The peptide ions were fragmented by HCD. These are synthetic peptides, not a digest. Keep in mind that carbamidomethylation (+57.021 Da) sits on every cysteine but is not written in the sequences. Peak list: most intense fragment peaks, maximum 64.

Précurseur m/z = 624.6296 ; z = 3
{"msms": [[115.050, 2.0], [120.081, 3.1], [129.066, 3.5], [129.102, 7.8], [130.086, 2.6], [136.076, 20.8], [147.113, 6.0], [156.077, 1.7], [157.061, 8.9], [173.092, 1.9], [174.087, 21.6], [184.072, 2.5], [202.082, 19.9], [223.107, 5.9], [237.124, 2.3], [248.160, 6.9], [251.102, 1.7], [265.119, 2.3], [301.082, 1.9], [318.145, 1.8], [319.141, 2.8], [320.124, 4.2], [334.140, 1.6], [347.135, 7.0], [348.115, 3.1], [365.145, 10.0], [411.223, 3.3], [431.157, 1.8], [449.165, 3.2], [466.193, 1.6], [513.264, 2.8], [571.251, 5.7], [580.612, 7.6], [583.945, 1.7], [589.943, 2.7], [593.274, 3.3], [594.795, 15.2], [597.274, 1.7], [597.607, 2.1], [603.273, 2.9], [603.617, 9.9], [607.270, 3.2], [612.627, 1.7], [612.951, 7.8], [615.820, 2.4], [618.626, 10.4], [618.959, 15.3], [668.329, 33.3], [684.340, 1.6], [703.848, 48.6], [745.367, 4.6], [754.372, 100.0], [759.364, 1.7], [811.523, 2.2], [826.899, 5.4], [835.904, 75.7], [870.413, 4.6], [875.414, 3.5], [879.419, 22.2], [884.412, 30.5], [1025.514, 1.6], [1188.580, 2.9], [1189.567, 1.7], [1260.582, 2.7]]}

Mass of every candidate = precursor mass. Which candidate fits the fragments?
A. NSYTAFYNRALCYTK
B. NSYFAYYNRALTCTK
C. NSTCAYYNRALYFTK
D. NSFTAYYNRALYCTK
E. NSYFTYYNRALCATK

Option: A; peptide: NSYTAFYNRALCYTK.

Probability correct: 99%
Peaks accounted for: 147.11 -> y1+, 248.16 -> y2+, 411.22 -> y3+, 571.25 -> y4+, 684.34 -> y5+, 1025.51 -> y8+, 513.26 -> y8++, 1188.58 -> y9+, 594.80 -> y9++, 668.33 -> y10++, 703.85 -> y11++, 754.37 -> y12++, 835.90 -> y13++, 879.42 -> y14++, 202.08 -> b2+, 365.15 -> b3+, 466.19 -> b4+, 129.10 -> y1-H2O+, 130.09 -> y1-NH3+, 745.37 -> y12-H2O++, 826.90 -> y13-H2O++, 870.41 -> y14-H2O++, 184.07 -> b2-H2O+, 347.14 -> b3-H2O+, 348.12 -> b3-NH3+, 449.17 -> b4-NH3+, 174.09 -> a2+, 618.63 -> p-H2O+++, 618.96 -> p-NH3+++, 173.09 -> TA internal, 223.11 -> SY-CO internal, 237.12 -> YT-CO internal, 251.10 -> SY internal, 265.12 -> YT internal, 120.08 -> immonium F, 136.08 -> immonium Y